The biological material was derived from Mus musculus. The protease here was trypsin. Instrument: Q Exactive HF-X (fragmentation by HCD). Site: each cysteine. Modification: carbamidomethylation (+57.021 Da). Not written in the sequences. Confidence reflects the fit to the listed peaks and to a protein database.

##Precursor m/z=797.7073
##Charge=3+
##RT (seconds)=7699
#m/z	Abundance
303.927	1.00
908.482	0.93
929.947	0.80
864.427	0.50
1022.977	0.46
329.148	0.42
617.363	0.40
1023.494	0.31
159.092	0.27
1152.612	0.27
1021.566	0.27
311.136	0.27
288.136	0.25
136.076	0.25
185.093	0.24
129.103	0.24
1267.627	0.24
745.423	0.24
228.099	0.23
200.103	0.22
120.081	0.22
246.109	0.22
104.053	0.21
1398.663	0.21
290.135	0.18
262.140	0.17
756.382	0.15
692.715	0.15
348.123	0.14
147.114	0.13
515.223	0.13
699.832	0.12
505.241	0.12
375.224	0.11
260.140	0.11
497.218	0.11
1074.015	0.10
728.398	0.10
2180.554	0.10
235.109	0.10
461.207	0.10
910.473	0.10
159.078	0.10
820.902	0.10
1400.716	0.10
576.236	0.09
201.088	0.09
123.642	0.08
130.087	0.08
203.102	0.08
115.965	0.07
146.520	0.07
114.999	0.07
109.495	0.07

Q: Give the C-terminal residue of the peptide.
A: Lysine, i.e. K.

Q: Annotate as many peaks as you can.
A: 147.114 is y1 +K, 262.140 is y2 +D, 375.224 is y3 +L, 617.363 is y6 +GGK, 745.423 is y7 +Q, 908.482 is y8 +Y, 1021.566 is y9 +I, 1152.612 is y10 +M, 1267.627 is y11 +D, 1398.663 is y12 +M, 699.832 is y12++, 756.382 is y13++ +I, 820.902 is y14++ +E, 864.427 is y15++ +S, 929.947 is y16++ +M, 1022.977 is y17++ +W, 246.109 is b3 +SGT, 129.103 is y1-H2O, 130.087 is y1-NH3, 728.398 is y7-NH3, 228.099 is b3-H2O, 329.148 is b4-H2O, 515.223 is b5-H2O, 159.078 is internal GT, 185.093 is internal TT-H2O, 203.102 is internal TT, 260.140 is internal TW-CO, 288.136 is internal TW, 348.123 is internal MSE, 461.207 is internal MSEI, 104.053 is imm. M, 136.076 is imm. Y, 159.092 is imm. W

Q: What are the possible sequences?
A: SGTTWMSEIMDMIYQGGKLDK
P(correct): 99%

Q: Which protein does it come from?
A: Sulfotransferase (Sult1a1, E9QNL5), residues 52 to 72.